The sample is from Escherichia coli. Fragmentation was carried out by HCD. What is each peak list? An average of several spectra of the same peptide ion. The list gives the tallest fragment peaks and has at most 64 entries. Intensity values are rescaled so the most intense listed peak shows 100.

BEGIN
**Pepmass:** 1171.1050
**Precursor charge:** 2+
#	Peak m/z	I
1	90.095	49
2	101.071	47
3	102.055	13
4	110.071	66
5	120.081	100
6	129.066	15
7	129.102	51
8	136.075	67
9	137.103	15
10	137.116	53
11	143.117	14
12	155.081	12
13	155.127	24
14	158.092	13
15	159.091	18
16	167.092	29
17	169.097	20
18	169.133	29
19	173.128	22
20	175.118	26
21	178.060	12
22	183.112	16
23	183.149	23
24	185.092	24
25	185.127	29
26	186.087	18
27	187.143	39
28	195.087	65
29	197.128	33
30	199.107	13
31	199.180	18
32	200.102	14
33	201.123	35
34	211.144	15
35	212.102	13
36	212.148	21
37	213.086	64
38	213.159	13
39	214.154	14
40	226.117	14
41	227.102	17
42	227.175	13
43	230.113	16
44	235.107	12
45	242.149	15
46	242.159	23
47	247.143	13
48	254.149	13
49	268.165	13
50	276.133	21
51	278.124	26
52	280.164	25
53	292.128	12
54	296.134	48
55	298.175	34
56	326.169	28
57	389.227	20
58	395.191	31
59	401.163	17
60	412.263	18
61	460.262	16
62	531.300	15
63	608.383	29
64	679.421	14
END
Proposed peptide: GHTLTQSQNDALVAVFQAAFSK[Label:13C(6)15N(2)] (0.90)
Bond coverage: 7 of 21
Protein match: Outer membrane protein assembly factor BamC (bamC, P0A903)
Protein positions: 323-344
Species: Escherichia coli
Peak labels: 155.13 y1, 242.16 y2, 389.23 y3, 460.26 y4, 531.30 y5, 195.09 b2, 296.13 b3, 137.12 y1-H2O, 278.12 b3-H2O, 167.09 a2, 101.07 immonium Q, 110.07 immonium H, 120.08 immonium F